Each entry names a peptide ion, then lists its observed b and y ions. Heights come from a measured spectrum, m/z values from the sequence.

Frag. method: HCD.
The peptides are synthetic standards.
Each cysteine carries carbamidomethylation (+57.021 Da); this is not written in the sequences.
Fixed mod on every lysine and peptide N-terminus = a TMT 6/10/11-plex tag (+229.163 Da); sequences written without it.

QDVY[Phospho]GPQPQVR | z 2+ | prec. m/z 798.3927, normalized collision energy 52
  872.375|9 = b5
  815.354|9 = b4
  781.432|4 = y7
  724.410|3 = y6
  627.357|1 = y5
  572.324|29 = b3
  499.299|19 = y4
  473.256|100 = b2
  402.246|1 = y3
  358.229|29 = b1
  274.187|8 = y2
  175.119|42 = y1

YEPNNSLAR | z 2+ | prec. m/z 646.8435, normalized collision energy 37
  1118.568|20 = b8
  1047.531|14 = b7
  934.447|31 = b6
  900.453|26 = y8
  847.415|17 = b5
  771.411|100 = y7
  733.372|28 = b4
  674.358|4 = y6
  619.329|4 = b3
  560.315|6 = y5
  522.276|91 = b2
  446.272|8 = y4
  393.234|42 = b1
  386.209|2 = y7^2+
  359.240|6 = y3
  246.156|9 = y2
  175.119|70 = y1

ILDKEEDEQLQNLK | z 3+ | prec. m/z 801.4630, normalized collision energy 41
  1558.836|3 = b9
  1474.759|1 = y10
  1430.778|3 = b8
  1345.716|2 = y9
  1301.735|9 = b7
  1186.708|2 = b6
  1101.646|7 = y7
  1057.666|3 = b5
  1030.567|3 = y13^2+
  974.025|1 = y12^2+
  972.604|5 = y6
  957.515|4 = b12^2+
  916.512|5 = y11^2+
  900.493|8 = b11^2+
  844.545|12 = y5
  836.464|8 = b10^2+
  779.922|40 = b9^2+
  731.461|20 = y4
  715.893|34 = b8^2+
  651.371|87 = b7^2+
  603.403|47 = y3
  593.858|15 = b6^2+
  571.365|84 = b3
  529.337|15 = b5^2+
  489.360|43 = y2
  464.815|9 = b4^2+
  456.338|28 = b2
  376.276|100 = y1
  343.254|71 = b1